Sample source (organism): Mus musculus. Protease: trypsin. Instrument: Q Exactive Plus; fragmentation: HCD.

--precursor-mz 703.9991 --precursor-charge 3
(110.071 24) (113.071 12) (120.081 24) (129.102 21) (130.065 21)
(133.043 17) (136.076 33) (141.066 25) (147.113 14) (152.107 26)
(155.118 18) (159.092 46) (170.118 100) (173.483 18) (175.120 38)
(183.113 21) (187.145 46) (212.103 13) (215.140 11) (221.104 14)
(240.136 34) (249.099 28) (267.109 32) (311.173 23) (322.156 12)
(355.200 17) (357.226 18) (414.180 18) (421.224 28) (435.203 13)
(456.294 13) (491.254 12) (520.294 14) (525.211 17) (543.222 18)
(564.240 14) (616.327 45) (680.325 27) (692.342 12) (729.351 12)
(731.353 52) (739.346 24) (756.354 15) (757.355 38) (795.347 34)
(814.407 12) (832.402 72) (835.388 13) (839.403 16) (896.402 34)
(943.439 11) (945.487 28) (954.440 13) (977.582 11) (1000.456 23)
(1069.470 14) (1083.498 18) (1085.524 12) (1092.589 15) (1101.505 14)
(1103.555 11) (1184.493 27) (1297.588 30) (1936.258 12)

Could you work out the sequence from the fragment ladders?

Given a precursor m/z of 703.9991 and a charge of 3+, the neutral mass equals 2108.975 Da.

With water plus a proton (19.018) as the starting point, the y ladder from the C-terminus reads:
y1 175.120: +156.102 = R
y2 322.156: +147.036 = M(+15.99)
y3 421.224: +99.068 = V
y4 520.294: +99.070 = V
y5 680.325: +160.031 = C(+57.02)
y6 795.347: +115.022 = D
y7 896.402: +101.055 = T
How far from the last y ion to MH+? 1213.58 = a gap, not read here

b ladder, starting at 1.007 for a proton, read from the N-terminus:
b2 267.109: +266.102 = a gap, perhaps E + H
b3 414.180: +147.071 = F
b4 543.222: +129.042 = E
b(n) 757.355: +214.133 = a gap, perhaps L/I + T
b(n) 943.439: +186.084 = W
b(n) 1000.456: +57.017 = G
b(n) 1101.505: +101.049 = T

The complement of y 896.402 lies 113.08 from b 1101.505: L/I

So far the sequence reads [266.102]FE[214.133]WGTLTDC[Carbamidomethyl]VVM[Oxidation]R, with masses in place of the unread parts. Each L may be isoleucine.

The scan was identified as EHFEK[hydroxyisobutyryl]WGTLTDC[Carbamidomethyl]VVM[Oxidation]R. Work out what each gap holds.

Gap 266.102 -> EH (266.102)
Gap 214.133 -> K[hydroxyisobutyryl] (214.132)
Whole peptide: calculated 2108.966 Da, measured 2108.975.

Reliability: 90%
Annotation: 175.120 (y1), 322.156 (y2), 421.224 (y3), 520.294 (y4), 680.325 (y5), 795.347 (y6), 896.402 (y7), 267.109 (b2), 414.180 (b3), 543.222 (b4), 757.355 (b5), 943.439 (b6), 1000.456 (b7), 1101.505 (b8), 357.226 (y3-CH4SO), 456.294 (y4-CH4SO), 616.327 (y5-CH4SO), 731.353 (y6-CH4SO), 832.402 (y7-CH4SO), 945.487 (y8-CH4SO), 1103.555 (y10-CH4SO), 249.099 (b2-H2O), 525.211 (b4-H2O), 739.346 (b5-H2O), 1083.498 (b8-H2O), 491.254 (internal-FEK[hydroxyisobutyryl]), 110.071 (Imm-H), 120.081 (Imm-F), 133.043 (Imm-C(cam)), 159.092 (Imm-W)